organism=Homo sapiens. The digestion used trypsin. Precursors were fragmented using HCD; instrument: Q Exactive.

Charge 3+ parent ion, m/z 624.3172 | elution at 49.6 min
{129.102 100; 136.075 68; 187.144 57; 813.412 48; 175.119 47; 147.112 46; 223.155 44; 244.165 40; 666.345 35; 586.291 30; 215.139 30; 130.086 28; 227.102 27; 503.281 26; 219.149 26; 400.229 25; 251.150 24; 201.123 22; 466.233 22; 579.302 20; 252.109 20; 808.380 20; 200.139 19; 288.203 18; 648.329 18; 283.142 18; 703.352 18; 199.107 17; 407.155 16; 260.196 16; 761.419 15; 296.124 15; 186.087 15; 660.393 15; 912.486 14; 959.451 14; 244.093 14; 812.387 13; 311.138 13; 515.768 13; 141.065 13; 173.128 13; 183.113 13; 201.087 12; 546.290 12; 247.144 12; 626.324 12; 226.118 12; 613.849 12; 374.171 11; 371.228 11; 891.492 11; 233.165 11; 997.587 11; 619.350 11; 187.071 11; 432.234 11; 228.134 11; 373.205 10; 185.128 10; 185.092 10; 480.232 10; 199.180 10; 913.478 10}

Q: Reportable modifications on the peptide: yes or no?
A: None to report.

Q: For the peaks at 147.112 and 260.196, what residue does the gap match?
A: The gap comes to 113.084. The residue that fits is leucine or isoleucine (L/I), residue mass 113.084.

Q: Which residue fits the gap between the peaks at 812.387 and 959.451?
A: Spacing 147.064 -> phenylalanine (F), residue mass 147.068.

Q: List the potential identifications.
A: ADKRDPEFVFYDQLK
Probability correct: 99%

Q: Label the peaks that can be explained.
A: 129.102 is y1-H2O | 130.086 is y1-NH3 | 136.075 is Y immonium | 147.112 is y1 | 187.071 is b2 | 260.196 is y2 | 371.228 is y3-NH3 | 374.171 is internal PEF | 400.229 is internal DKR | 407.155 is internal YDQ | 480.232 is b8^2+ | 503.281 is y4 | 586.291 is b5 | 648.329 is y5-H2O | 666.345 is y5 | 812.387 is b7 | 813.412 is y6 | 912.486 is y7 | 959.451 is b8

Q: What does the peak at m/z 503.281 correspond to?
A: The annotation at m/z 503.281 is y4, which stands for the last 4 residues (DQLK), charge 1+.